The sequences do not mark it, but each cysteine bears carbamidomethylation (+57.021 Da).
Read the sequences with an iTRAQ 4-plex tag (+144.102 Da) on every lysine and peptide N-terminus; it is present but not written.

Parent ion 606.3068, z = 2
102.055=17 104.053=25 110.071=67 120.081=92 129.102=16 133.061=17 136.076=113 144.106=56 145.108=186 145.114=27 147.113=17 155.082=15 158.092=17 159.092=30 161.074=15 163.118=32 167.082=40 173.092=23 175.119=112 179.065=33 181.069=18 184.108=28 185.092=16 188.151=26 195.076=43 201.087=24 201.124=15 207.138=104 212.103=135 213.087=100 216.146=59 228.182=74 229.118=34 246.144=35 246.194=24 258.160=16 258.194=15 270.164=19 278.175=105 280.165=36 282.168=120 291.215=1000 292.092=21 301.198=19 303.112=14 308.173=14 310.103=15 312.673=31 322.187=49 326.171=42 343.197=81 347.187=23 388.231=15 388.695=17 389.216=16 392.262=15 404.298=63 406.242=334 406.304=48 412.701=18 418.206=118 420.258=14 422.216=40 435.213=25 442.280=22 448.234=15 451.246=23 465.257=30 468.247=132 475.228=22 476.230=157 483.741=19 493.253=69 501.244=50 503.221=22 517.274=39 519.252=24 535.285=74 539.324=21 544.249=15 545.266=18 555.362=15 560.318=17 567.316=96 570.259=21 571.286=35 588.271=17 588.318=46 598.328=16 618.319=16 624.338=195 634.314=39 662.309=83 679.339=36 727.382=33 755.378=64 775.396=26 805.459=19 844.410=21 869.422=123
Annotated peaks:
- 246.144: y2
- 343.197: y3
- 282.168: b1
- 468.247: b2
- 567.316: b3
- 624.338: b4
- 312.673: b4^2
- 755.378: b5
- 869.422: b6
- 435.213: b6^2
- 483.741: b7^2
- 229.118: y2-NH3
- 326.171: y3-NH3
- 475.228: b7-NH3^2
- 539.324: a3
- 727.382: a5
- 303.112: internal GMN
- 104.053: immonium M
- 110.071: immonium H
- 159.092: immonium W
- 145.108: tag ion
Plausible peptides:
* HWVGMNPNL, confident
Modifications: only the fixed ones; Theoretical neutral mass: 1210.6039 Da; Cleavages seen: 7 of 8; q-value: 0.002; Protein match: NAD-capped RNA hydrolase NUDT12 (Nudt12, Q9DCN1); Residues: 454-462; Protein's organism: Mus musculus; Precursor neutral mass: 1210.599 Da

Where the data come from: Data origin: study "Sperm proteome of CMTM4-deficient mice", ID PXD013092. Sample: Mus musculus. The sample: material: sperm; itraq mix: Cmtm4 knockout and wild type. Proteolytic enzyme: trypsin. These spectra were measured on Q Exactive.